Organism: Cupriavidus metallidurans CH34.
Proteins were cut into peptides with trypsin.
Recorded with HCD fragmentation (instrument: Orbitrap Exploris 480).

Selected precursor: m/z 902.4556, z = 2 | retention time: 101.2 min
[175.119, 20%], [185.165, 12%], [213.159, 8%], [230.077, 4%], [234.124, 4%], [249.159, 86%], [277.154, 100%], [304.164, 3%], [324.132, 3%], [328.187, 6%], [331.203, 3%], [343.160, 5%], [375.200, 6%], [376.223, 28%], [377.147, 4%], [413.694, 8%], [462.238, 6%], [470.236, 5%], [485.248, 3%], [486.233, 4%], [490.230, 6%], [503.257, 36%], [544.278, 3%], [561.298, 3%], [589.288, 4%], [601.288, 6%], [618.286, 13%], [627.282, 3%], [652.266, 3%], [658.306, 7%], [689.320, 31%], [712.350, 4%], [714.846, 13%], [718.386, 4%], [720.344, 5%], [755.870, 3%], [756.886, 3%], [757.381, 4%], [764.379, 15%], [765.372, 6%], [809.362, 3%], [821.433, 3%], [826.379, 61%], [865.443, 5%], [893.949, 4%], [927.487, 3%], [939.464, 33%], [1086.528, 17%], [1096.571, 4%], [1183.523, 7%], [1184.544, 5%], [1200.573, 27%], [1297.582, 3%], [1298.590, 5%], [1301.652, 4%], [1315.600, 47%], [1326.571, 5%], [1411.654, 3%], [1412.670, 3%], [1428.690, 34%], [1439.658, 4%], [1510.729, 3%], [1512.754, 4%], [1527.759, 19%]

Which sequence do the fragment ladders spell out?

Precursor m/z 902.4556 at 2+ works out to 1802.897 Da neutral mass.

Stepping through the y ions from the C-terminus, beginning from water plus a proton (19.018):
y1 175.119: +156.101 = R
y2 304.164: +129.045 = E
y3 375.200: +71.036 = A
y4 503.257: +128.057 = Q
y5 618.286: +115.029 = D
y6 689.320: +71.034 = A
y7 826.379: +137.059 = H
y8 939.464: +113.085 = L/I
y9 1086.528: +147.064 = F
y10 1200.573: +114.045 = N
y11 1315.600: +115.027 = D
y12 1428.690: +113.090 = L/I
y13 1527.759: +99.069 = V
From the last y ion up to MH+: 276.14 = a gap, perhaps L/I + Y

Starting from a proton (1.007), the b series reads from the N-terminus:
b2 277.154: +276.147 = a gap, perhaps L/I + Y
b3 376.223: +99.069 = V
b 718.386: +342.163 = a gap, perhaps R + W
b 865.443: +147.057 = F
b 1301.652: +436.209 = a stretch that the mass alone does not identify

That gives [276.147 Da]VLDNFLHADQAER; these steps do not settle the rest. L = Leu or Ile.

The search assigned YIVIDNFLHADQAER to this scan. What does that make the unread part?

276.147 Da is YI, whose residues add up to 276.147.
Peptide mass: 1802.895 Da (calculated).

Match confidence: 0.99
Peaks accounted for: 175.12: y1; 304.16: y2; 375.20: y3; 503.26: y4; 618.29: y5; 689.32: y6; 826.38: y7; 413.69: y7++; 939.46: y8; 470.24: y8++; 1086.53: y9; 1200.57: y10; 1315.60: y11; 658.31: y11++; 1428.69: y12; 714.85: y12++; 1527.76: y13; 764.38: y13++; 277.15: b2; 376.22: b3; 718.39: b6; 865.44: b7; 1301.65: b11; 485.25: y4-H2O; 486.23: y4-NH3; 809.36: y7-NH3; 1297.58: y11-H2O; 1298.59: y11-NH3; 1411.65: y12-NH3; 1510.73: y13-NH3; 755.87: y13-NH3++; 1412.67: b12-NH3; 249.16: a2; 893.95: prec-NH3++; 185.17: int(IV-CO); 213.16: int(IV); 230.08: int(DN); 324.13: int(HAD); 328.19: int(VID); 343.16: int(IDN); 377.15: int(DNF); 490.23: int(IDNF)